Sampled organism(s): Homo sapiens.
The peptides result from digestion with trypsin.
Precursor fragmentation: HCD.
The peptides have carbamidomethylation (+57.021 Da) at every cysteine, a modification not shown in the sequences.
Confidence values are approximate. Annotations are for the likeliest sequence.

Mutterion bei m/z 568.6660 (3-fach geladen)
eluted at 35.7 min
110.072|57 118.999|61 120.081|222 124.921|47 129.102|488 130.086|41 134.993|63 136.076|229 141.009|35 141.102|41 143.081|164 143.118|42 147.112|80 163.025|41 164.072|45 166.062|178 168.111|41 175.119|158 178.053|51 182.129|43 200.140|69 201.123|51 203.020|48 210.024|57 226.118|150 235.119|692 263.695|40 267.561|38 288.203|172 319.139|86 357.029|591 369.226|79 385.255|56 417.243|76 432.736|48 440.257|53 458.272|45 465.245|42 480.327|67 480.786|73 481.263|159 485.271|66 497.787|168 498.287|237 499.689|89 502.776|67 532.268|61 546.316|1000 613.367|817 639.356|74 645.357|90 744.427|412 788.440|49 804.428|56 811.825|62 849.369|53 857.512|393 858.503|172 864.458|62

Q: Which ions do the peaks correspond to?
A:
546.316 → y9++
613.367 → b6+
235.119 → internal-PH
744.427 → y6+
857.512 → y7+
120.081 → b3-H2O++
288.203 → y2+
497.787 → y8++
175.119 → y1+
645.357 → y5+
417.243 → y3+
480.786 → b9++
200.140 → b2+
480.327 → b5-H2O+
532.268 → y4+
110.072 → imm. H
385.255 → b4+
788.440 → y14++
182.129 → b2-H2O+

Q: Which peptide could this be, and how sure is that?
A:
* KAGKLDPHLVLDQ[Deamidated]LR (99%)

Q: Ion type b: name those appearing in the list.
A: b2, b4, b6 and b9.

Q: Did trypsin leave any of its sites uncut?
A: 2 missed: after K1 and K4.